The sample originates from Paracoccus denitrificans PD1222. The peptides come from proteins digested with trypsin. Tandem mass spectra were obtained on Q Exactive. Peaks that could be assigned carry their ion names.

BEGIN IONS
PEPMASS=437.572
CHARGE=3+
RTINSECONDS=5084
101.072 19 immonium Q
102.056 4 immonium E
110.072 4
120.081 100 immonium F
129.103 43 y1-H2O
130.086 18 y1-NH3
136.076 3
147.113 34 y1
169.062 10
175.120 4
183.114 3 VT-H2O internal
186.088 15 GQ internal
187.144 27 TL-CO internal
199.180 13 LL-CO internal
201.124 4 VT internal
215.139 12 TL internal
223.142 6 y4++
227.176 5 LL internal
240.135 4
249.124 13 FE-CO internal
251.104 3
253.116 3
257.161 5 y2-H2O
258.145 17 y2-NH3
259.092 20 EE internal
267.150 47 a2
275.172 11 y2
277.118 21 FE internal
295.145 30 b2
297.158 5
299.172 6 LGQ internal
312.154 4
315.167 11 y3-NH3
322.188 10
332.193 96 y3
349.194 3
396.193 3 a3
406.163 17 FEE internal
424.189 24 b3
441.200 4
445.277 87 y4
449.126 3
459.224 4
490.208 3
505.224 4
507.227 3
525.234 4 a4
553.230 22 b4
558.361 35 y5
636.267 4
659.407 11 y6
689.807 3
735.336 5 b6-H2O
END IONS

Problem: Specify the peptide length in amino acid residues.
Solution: The peptide has 11 residues.

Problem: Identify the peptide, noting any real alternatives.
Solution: FFEEVTLLGQK (secure)

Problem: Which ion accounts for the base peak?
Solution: The peak at m/z 120.081 comes from immonium F, that is, the immonium ion of phenylalanine.

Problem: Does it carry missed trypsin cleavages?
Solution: None.